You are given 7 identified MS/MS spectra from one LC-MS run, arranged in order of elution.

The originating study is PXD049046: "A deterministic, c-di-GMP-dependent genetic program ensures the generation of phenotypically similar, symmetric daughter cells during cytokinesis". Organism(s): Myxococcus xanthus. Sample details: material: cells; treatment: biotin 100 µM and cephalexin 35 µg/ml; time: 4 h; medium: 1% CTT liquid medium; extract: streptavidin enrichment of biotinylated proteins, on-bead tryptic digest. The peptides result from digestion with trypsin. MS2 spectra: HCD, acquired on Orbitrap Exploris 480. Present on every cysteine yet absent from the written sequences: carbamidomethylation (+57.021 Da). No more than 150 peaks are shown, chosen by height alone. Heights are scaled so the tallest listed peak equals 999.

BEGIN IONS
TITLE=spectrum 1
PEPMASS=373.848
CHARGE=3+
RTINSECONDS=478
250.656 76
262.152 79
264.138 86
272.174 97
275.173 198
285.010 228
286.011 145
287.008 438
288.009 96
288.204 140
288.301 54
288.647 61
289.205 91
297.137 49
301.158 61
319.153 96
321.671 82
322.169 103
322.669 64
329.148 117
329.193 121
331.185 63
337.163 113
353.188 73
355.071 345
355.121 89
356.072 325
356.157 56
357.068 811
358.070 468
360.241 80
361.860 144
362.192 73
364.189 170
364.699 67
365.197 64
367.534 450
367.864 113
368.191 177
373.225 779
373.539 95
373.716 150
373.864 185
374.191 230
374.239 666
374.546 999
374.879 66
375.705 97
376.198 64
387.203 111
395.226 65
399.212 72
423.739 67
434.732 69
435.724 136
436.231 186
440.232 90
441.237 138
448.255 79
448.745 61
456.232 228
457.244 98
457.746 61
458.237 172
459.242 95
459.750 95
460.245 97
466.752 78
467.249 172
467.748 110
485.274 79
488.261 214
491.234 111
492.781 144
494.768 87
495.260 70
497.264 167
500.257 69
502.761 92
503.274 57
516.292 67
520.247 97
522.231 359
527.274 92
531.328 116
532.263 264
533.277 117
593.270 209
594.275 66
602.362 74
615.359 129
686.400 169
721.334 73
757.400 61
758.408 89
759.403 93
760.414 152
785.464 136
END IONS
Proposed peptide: RYSDAAGHSR
Reliability: 0.90
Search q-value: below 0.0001
Fragment ions: 262.152 -> y2, 264.138 -> y5²⁺, 297.137 -> b5²⁺, 399.212 -> y3, 456.232 -> y4, 522.231 -> b4, 527.274 -> y5, 593.270 -> b5, 594.275 -> b5 13C, 721.334 -> b7

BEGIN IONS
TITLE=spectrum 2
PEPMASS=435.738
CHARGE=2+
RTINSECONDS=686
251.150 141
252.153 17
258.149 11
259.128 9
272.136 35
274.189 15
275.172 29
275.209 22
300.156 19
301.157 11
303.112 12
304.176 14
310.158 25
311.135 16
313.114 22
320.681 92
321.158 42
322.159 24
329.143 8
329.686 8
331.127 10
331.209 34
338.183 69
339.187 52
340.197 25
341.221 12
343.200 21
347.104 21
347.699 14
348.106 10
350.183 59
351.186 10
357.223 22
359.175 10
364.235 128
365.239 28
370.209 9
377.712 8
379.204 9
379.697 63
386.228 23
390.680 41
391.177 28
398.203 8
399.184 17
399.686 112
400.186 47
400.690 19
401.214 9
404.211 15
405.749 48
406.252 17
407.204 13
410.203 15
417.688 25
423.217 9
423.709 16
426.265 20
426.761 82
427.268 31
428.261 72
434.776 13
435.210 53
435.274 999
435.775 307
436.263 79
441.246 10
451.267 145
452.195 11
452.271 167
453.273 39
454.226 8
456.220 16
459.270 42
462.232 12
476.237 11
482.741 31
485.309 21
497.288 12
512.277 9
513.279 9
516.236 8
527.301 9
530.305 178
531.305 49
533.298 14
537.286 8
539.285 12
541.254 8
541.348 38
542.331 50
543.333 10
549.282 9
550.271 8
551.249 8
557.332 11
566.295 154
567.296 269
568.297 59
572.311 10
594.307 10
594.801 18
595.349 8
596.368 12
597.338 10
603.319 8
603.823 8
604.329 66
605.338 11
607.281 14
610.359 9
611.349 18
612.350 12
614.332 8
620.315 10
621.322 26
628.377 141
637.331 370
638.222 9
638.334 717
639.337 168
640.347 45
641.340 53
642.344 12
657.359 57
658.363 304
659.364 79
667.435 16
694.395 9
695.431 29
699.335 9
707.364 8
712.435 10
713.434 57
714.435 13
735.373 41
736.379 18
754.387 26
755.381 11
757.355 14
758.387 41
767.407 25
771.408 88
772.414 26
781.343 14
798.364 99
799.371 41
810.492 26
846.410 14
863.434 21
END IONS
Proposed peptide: VNDGPLAGK
Reliability: 0.90
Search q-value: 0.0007
Fragment ions: 258.149 -> y3-NH3, 275.172 -> y3, 311.135 -> b3-H2O, 329.143 -> b3, 485.309 -> y5, 542.331 -> y6, 543.333 -> y6 13C, 657.359 -> y7, 771.408 -> y8, 772.414 -> y8 13C
Looks chimeric with: TQITQMAEEKK, charge 3, m/z 436.23; its peaks: 275.209 -> y2, 343.200 -> b3, 533.298 -> y4, 604.329 -> y5, 735.373 -> y6, 863.434 -> y7

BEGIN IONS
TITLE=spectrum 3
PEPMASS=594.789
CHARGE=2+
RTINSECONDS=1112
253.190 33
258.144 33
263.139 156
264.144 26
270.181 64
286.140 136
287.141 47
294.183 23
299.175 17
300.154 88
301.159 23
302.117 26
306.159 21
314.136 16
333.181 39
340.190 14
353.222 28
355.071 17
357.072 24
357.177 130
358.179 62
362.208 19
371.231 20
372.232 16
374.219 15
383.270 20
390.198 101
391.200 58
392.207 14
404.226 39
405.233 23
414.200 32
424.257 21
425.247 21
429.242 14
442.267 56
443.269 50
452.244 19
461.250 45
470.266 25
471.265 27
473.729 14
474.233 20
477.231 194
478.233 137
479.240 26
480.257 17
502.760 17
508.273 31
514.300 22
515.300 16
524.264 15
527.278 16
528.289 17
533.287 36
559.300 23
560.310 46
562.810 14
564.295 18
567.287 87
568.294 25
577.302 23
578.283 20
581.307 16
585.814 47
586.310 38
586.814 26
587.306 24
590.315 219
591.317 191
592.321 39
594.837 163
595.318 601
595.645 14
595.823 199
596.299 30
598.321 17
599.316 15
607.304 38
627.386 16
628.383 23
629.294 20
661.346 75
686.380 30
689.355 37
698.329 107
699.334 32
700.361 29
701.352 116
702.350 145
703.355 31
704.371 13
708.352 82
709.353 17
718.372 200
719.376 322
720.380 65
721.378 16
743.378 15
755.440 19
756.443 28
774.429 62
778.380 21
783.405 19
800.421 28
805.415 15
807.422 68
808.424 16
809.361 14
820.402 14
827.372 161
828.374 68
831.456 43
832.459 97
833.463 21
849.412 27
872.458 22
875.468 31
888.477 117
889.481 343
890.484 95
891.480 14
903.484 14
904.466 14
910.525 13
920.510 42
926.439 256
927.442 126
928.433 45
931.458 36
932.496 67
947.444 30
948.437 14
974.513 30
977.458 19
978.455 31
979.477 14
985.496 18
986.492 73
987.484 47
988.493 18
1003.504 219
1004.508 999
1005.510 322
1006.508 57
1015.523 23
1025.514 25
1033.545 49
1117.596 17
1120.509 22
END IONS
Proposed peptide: YVVEMYASAR
Reliability: 0.90
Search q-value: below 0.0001
Fragment ions: 263.139 -> b2, 264.144 -> b2 13C, 362.208 -> b3, 404.226 -> y4, 405.233 -> y4 13C, 567.287 -> y5, 568.294 -> y5 13C, 698.329 -> y6, 699.334 -> y6 13C, 809.361 -> y7-H2O, 827.372 -> y7, 828.374 -> y7 13C, 926.439 -> y8, 927.442 -> y8 13C, 1025.514 -> y9
Looks chimeric with: ALDGLQLSGGEK, charge 2, m/z 594.32; its peaks: 300.154 -> b3, 357.177 -> b4, 390.198 -> y4, 477.231 -> y5, 590.315 -> y6, 598.321 -> b6, 718.372 -> y7, 831.456 -> y8, 888.477 -> y9, 1003.504 -> y10

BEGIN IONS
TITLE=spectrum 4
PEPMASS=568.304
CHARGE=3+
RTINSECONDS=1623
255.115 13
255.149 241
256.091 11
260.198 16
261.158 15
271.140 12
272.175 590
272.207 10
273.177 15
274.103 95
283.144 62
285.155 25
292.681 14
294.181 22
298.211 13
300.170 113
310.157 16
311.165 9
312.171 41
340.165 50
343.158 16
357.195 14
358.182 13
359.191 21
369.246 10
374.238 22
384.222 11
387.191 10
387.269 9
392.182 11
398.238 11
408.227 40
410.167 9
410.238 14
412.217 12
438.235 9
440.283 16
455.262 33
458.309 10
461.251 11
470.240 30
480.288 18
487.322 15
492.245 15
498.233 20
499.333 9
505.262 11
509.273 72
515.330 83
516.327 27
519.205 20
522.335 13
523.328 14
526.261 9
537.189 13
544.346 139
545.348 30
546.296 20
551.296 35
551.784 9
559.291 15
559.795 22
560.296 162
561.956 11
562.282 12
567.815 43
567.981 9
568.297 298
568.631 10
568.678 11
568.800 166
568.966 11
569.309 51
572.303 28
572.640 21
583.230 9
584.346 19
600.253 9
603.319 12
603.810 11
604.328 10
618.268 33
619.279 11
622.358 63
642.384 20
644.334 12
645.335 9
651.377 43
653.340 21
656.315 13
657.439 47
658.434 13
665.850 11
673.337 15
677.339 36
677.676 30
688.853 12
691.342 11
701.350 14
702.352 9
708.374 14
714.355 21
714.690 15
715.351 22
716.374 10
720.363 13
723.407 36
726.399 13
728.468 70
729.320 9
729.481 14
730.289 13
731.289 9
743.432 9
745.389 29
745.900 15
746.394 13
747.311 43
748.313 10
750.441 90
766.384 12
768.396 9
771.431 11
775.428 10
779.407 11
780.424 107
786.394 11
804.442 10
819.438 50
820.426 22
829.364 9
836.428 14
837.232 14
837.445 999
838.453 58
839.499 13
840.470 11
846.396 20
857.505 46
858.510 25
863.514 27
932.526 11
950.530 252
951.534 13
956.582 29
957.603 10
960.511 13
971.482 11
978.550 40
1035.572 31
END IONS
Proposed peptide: TSSENVEVEALGINLK
Reliability: 0.90
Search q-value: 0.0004
Fragment ions: 260.198 -> y2, 374.238 -> y3, 487.322 -> y4, 519.205 -> b5, 544.346 -> y5, 545.348 -> y5 13C, 568.297 -> parent³⁺, 568.631 -> parent³⁺ 13C, 568.966 -> parent³⁺ 13C2, 584.346 -> y11-NH3²⁺, 600.253 -> b6-H2O, 618.268 -> b6, 657.439 -> y6, 728.468 -> y7, 729.320 -> b7-H2O, 730.289 -> b7-NH3, 731.289 -> b7-NH3 13C, 747.311 -> b7, 748.313 -> b7 13C, 829.364 -> b8-NH3, 839.499 -> y8-H2O, 840.470 -> y8-NH3, 846.396 -> b8, 857.505 -> y8, 858.510 -> y8 13C, 956.582 -> y9
Looks chimeric with: WLGGTLTNFK, charge 2, m/z 568.81; its peaks: 294.181 -> y2, 300.170 -> b2, 357.195 -> b3, 408.227 -> y3, 509.273 -> y4, 622.358 -> y5, 723.407 -> y6, 780.424 -> y7, 837.445 -> y8, 950.530 -> y9

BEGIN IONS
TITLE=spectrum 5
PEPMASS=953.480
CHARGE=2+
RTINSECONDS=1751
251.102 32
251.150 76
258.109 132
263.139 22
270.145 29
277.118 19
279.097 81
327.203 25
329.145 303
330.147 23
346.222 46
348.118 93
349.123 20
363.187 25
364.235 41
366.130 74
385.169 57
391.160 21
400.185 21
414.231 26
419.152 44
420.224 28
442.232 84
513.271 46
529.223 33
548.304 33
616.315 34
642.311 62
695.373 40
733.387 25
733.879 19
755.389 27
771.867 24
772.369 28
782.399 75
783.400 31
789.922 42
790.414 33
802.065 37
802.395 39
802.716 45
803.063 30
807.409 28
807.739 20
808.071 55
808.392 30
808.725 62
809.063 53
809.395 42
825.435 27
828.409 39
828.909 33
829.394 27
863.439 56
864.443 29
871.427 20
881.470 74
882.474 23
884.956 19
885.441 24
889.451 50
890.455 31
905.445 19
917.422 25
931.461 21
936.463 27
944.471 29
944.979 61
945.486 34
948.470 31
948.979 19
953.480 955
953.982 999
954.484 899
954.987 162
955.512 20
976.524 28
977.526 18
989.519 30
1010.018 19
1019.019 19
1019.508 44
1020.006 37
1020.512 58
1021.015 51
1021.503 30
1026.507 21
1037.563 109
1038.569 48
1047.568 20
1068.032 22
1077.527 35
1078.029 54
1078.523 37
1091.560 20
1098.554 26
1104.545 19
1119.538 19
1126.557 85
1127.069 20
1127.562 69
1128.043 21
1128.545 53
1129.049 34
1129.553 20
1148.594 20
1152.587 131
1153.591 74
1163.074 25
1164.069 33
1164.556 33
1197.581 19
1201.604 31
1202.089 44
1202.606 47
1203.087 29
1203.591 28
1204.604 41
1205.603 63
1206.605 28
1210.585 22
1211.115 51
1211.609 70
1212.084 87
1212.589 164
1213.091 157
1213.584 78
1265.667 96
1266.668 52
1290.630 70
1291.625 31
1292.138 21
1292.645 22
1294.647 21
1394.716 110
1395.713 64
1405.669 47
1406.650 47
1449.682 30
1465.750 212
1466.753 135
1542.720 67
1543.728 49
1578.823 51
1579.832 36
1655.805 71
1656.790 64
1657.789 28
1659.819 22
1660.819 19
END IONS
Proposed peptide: HILHDWDEESATAILR
Reliability: 0.90
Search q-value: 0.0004
Fragment ions: 251.150 -> b2, 346.222 -> b3-H2O, 364.235 -> b3, 616.315 -> b5, 771.867 -> y13²⁺, 772.369 -> y13²⁺ 13C, 802.395 -> b6, 828.409 -> y14²⁺, 828.909 -> y14²⁺ 13C, 884.956 -> y15²⁺, 917.422 -> b7, 944.471 -> parent-H2O²⁺, 944.979 -> parent-NH3²⁺, 945.486 -> parent-NH3²⁺ 13C, 953.480 -> parent²⁺, 953.982 -> parent²⁺ 13C, 954.484 -> parent²⁺ 13C2, 954.987 -> parent²⁺ 13C3, 989.519 -> y9, 1104.545 -> y10, 1290.630 -> y11, 1291.625 -> y11 13C, 1405.669 -> y12, 1542.720 -> y13, 1543.728 -> y13 13C, 1655.805 -> y14

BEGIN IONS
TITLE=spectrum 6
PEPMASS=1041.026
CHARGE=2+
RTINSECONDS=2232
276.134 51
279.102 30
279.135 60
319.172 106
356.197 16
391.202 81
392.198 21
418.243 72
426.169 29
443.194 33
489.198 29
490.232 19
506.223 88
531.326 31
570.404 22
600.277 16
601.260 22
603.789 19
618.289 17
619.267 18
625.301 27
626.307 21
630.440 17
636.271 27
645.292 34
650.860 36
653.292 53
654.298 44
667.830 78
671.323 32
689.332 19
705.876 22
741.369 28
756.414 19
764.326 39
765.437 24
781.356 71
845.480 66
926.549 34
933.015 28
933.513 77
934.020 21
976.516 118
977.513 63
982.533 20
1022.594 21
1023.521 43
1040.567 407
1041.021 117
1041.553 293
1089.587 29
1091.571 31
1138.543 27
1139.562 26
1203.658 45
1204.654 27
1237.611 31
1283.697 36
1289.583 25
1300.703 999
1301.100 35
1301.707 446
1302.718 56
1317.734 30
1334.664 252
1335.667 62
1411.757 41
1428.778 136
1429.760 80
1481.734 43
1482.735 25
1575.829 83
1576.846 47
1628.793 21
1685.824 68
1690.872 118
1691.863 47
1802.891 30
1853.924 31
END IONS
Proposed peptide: NLYDFQPNIMSNLLVSGR
Reliability: 0.99
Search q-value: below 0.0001
Fragment ions: 276.134 -> internal-FQ, 319.172 -> y3, 391.202 -> b3, 418.243 -> y4, 426.169 -> internal-YDF, 489.198 -> b4-NH3, 506.223 -> b4, 531.326 -> y5, 625.301 -> a5, 626.307 -> a5 13C, 636.271 -> b5-NH3, 650.860 -> y12²⁺, 653.292 -> b5, 654.298 -> b5 13C, 705.876 -> y13-H2O²⁺, 764.326 -> b6-NH3, 781.356 -> b6, 845.480 -> y8, 976.516 -> y9, 977.513 -> y9 13C, 1089.587 -> y10, 1203.658 -> y11, 1204.654 -> y11 13C, 1283.697 -> y12-NH3, 1300.703 -> y12, 1301.707 -> y12 13C, 1302.718 -> y12 13C2, 1411.757 -> y13-NH3, 1428.778 -> y13, 1575.829 -> y14, 1576.846 -> y14 13C, 1690.872 -> y15, 1691.863 -> y15 13C, 1853.924 -> y16

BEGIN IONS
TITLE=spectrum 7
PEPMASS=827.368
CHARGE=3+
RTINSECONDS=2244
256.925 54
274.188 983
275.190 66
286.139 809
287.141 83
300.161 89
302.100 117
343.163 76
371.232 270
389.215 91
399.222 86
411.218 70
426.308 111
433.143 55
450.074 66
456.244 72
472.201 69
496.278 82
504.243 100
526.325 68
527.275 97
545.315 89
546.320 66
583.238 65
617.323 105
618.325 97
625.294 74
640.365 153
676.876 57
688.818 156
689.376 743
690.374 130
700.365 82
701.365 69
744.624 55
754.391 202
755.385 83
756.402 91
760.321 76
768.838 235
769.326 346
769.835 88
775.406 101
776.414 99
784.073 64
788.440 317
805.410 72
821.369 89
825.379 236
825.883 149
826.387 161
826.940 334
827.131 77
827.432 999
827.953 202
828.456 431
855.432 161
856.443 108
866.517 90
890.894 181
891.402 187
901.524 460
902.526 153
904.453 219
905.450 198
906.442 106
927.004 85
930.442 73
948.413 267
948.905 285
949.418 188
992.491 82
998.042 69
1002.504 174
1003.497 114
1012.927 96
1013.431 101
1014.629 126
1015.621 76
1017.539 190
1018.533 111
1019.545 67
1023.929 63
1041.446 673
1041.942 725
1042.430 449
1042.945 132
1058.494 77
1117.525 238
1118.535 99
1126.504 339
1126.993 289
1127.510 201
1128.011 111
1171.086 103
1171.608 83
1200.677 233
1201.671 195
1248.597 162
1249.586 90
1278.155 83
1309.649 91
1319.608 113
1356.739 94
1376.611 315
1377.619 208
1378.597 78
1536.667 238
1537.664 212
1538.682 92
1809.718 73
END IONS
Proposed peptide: VEGIGEDMLCGAMDFTHLDDVR
Reliability: 0.99
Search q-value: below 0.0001
Fragment ions: 274.188 -> y2, 275.190 -> y2 13C, 286.139 -> b3, 287.141 -> b3 13C, 300.161 -> y5-H2O²⁺, 302.100 -> internal-GED, 371.232 -> a4, 389.215 -> y3, 399.222 -> b4, 456.244 -> b5, 504.243 -> y4, 617.323 -> y5, 688.818 -> y12²⁺, 754.391 -> y6, 760.321 -> y13-NH3²⁺, 768.838 -> y13²⁺, 821.369 -> parent-H2O³⁺, 825.379 -> y14²⁺, 825.883 -> y14²⁺ 13C, 826.387 -> y14²⁺ 13C2, 855.432 -> y7, 856.443 -> y7 13C, 890.894 -> y15²⁺, 891.402 -> y15²⁺ 13C, 948.413 -> y16²⁺, 1002.504 -> y8, 1012.927 -> y17²⁺, 1013.431 -> y17²⁺ 13C, 1041.446 -> y18²⁺, 1041.942 -> y18²⁺ 13C, 1117.525 -> y9, 1118.535 -> y9 13C, 1126.504 -> y20²⁺, 1319.608 -> y11, 1376.611 -> y12, 1377.619 -> y12 13C, 1536.667 -> y13, 1537.664 -> y13 13C
Looks chimeric with: LLAGVDAILVPGGFGVR, charge 2, m/z 827.49; its peaks: 640.365 -> b7, 689.376 -> y7, 788.440 -> y8, 901.524 -> y9, 1200.677 -> y12